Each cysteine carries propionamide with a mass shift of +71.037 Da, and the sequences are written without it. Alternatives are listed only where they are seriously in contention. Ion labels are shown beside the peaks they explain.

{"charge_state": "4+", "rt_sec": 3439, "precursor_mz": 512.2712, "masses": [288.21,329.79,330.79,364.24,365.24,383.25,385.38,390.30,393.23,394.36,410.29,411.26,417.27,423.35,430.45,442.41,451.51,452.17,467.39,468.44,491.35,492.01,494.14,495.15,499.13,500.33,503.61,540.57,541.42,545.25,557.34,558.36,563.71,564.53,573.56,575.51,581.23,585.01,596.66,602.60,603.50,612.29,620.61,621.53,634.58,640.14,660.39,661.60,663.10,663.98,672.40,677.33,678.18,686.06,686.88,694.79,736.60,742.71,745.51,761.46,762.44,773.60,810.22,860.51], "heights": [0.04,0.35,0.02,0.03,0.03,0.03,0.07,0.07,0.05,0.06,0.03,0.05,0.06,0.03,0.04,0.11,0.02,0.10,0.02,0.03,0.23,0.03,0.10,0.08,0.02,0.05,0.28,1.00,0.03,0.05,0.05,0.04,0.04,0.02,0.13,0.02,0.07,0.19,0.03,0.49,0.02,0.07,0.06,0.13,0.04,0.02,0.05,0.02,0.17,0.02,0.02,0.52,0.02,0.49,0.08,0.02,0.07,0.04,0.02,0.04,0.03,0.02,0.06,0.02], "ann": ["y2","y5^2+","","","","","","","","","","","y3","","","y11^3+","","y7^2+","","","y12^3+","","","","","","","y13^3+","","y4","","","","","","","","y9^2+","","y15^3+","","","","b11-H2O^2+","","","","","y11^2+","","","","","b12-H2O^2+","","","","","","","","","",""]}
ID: QLSVFFGVHEDEIKELR (near certain)
Mods: none; Molecular formula: C93H144N24O28; Monoisotopic mass: 2045.0582 Da; Bonds covered: 10 of 16; Observed mass: 2045.056 Da; Order not shown by the fragments: Q1-L2, S3-V4, G7-V8, H9-E10, D11-E12, L16-R17

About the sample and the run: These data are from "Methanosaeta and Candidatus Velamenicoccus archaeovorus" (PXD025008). The sample: run type: fraction series; organism: Methanosaeta and Candidatus Velamenicoccus archaeovorus (enrichment culture); material: cells; medium: methanogenic medium with limonene as carbon source; fraction: gel slice 02. Peptides were produced with trypsin as the protease. Instrument: LTQ Orbitrap Velos; fragmentation: CID. The fragment scans are low resolution (about ±0.5 m/z).